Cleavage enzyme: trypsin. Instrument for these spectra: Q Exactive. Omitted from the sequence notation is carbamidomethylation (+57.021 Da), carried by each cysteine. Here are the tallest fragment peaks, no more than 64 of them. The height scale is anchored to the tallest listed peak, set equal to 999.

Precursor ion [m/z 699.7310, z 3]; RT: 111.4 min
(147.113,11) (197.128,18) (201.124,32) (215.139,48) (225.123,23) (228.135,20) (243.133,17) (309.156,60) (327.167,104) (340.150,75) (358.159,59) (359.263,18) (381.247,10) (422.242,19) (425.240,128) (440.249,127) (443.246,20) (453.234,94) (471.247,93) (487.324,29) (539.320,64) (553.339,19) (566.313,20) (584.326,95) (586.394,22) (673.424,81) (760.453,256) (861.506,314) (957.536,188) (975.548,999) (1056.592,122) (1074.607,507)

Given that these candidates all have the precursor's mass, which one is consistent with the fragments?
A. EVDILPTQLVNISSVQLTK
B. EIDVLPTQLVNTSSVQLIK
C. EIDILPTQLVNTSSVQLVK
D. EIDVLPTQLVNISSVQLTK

C
Matches among the b and y ions: 1 for A, 3 for B, 13 for C and 3 for D.

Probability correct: 0.99
Peak annotations: 975.548 = y9, 1074.607 = y10, 861.506 = y8, 760.453 = y7, 957.536 = y9-H2O, 440.249 = LPTQ internal, 1056.592 = y10-H2O, 327.167 = PTQ internal, 584.326 = b5, 453.234 = b4-H2O, 471.247 = b4, 673.424 = y6, 340.150 = b3-H2O, 539.320 = PTQLV internal, 309.156 = PTQ-H2O internal, 358.159 = b3, 215.139 = a2, 487.324 = y4, 225.123 = b2-H2O, 586.394 = y5, 228.135 = VQ internal, 566.313 = b5-H2O, 359.263 = y3, 243.133 = b2, 147.113 = y1